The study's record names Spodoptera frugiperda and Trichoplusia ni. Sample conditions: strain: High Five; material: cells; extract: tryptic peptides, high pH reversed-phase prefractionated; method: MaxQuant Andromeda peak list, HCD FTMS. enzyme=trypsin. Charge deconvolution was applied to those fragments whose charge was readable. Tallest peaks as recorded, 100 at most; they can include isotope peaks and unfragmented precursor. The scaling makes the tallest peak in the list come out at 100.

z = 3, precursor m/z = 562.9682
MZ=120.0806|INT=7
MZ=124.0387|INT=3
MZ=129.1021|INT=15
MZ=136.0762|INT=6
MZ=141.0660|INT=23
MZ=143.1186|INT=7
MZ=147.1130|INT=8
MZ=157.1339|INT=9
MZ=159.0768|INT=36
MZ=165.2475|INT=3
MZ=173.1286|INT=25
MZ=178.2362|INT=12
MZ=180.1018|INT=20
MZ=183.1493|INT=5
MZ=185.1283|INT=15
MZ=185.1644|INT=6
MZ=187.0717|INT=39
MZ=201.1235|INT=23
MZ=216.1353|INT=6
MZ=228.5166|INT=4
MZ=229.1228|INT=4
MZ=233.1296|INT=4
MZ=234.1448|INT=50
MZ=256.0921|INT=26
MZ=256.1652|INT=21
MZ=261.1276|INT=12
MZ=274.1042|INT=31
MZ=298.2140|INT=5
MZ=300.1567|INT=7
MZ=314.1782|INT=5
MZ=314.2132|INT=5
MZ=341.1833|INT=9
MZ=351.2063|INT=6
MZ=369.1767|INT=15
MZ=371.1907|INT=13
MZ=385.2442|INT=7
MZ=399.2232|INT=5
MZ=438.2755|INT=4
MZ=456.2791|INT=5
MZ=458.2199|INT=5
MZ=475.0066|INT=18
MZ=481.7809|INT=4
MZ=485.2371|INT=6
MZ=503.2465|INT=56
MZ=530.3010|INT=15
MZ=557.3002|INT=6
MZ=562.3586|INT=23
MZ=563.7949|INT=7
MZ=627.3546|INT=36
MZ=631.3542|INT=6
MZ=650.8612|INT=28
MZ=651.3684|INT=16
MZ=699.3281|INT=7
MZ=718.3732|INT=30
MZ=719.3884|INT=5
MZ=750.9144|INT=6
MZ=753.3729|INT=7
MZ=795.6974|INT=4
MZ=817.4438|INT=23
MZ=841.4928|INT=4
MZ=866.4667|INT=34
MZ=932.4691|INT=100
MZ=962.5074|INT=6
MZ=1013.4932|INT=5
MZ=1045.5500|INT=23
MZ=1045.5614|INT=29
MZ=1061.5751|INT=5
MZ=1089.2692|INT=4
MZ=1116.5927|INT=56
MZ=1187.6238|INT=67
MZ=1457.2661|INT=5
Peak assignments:
- y1-H2O, 129.1021
- y1, 147.1130
- int. LA-CO, 157.1339
- a2, 159.0768
- int. SL-CO, 173.1286
- int. LA, 185.1283
- b2, 187.0717
- int. SL, 201.1235
- y2-H2O, 216.1353
- y2, 234.1448
- b3-H2O, 256.0921
- int. LAA, 256.1652
- b3, 274.1042
- int. LLA, 298.2140
- int. AID, 300.1567
- b4-H2O, 369.1767
- int. AAID, 371.1907
- int. SLLA, 385.2442
- int. AIDV, 399.2232
- y9-NH3 2+, 458.2199
- y5-H2O, 485.2371
- y5, 503.2465
- p-NH3 3+, 557.3002
- y13 2+, 650.8612
- y13 2+ 13C, 651.3684
- y7, 718.3732
- y15 2+, 750.9144
- y8, 817.4438
- y9, 932.4691
- y10, 1045.5500
- y11, 1116.5927
- y12, 1187.6238
First choice: GESLLAAIDVSKPGN(deam)SK (98%)
Error: -0.5 ppm; Share of listed intensity explained: 68%; Cleavages seen: 12 of 16; Precursor neutral mass: 1685.883 Da